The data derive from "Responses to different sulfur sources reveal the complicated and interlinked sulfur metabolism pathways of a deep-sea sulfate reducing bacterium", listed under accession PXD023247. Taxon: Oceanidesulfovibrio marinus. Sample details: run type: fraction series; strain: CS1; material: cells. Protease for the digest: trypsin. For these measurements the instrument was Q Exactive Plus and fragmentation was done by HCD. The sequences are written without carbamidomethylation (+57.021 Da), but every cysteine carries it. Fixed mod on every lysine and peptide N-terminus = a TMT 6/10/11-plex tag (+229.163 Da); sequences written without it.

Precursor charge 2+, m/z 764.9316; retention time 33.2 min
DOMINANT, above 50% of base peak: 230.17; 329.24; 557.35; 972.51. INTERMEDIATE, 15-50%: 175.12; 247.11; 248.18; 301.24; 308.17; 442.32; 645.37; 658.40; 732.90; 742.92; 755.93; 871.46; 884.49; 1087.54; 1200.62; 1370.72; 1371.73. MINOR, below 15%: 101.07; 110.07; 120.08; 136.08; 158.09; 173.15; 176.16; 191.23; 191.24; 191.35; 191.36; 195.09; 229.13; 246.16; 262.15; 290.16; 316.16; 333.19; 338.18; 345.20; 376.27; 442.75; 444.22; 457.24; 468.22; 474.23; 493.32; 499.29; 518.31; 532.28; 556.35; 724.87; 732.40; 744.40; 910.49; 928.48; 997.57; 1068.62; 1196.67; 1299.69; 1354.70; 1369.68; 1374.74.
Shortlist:
  VLDTPELAQSAR	99%
Mods: only the fixed ones | Chemical formula: C63[13C]4H114N17[15N]O22 | Calculated mass: 1527.8460 Da | Precursor mass error: +1.8 ppm
Annotated peaks: 175.12 y(1) | 246.16 y(2) | 333.19 y(3) | 532.28 y(5) | 645.37 y(6) | 871.46 y(8) | 972.51 y(9) | 1087.54 y(10) | 1200.62 y(11) | 329.24 b(1) | 442.32 b(2) | 557.35 b(3) | 658.40 b(4) | 884.49 b(6) | 997.57 b(7) | 1068.62 b(8) | 1196.67 b(9) | 158.09 y(1)-NH3 | 229.13 y(2)-NH3 | 316.16 y(3)-NH3 | 444.22 y(4)-NH3 | 301.24 a(1) | 755.93 prec-H2O^2+ | 101.07 immonium Q | 230.17 cleaved tag